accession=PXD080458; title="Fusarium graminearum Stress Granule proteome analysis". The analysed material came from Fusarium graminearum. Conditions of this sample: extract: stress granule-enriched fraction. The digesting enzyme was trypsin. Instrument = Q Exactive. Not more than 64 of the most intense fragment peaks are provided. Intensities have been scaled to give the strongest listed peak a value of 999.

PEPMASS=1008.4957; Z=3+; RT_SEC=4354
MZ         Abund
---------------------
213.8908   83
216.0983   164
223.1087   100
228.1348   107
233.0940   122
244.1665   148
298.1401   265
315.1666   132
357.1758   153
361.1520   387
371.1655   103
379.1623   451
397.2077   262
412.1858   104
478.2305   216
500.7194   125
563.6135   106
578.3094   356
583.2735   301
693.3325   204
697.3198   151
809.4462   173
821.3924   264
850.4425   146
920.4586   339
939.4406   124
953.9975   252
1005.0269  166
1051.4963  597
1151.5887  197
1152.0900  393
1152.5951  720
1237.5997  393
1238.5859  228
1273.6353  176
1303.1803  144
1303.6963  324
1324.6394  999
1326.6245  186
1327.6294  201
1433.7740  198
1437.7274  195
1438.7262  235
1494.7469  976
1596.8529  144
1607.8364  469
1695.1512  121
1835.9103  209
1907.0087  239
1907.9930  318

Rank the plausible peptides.
YSQVENPEAVADILGISSVMVQDMSGKR, probability 99%

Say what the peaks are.
578.3094 (y(5)); 693.3325 (y(6)); 821.3924 (y(7)); 920.4586 (y(8)); 1051.4963 (y(9)); 1237.5997 (y(11)); 1324.6394 (y(12)); 1437.7274 (y(13)); 1494.7469 (y(14)); 1607.8364 (y(15)); 1835.9103 (y(17)); 1907.0087 (y(18)); 953.9975 (y(18)++); 1152.0900 (y(22)++); 1273.6353 (y(24)++); 379.1623 (b(3)); 478.2305 (b(4)); 233.0940 (b(2)-H2O); 361.1520 (b(3)-H2O); 223.1087 (a(2)); 216.0983 (SQ internal); 228.1348 (QV internal); 298.1401 (PEA internal); 315.1666 (SQV internal); 357.1758 (QVE internal); 397.2077 (PEAV internal); 412.1858 (NPEA internal); 583.2735 (PEAVAD internal); 1152.5951 (y(22)++ isotope); 1438.7262 (y(13) isotope)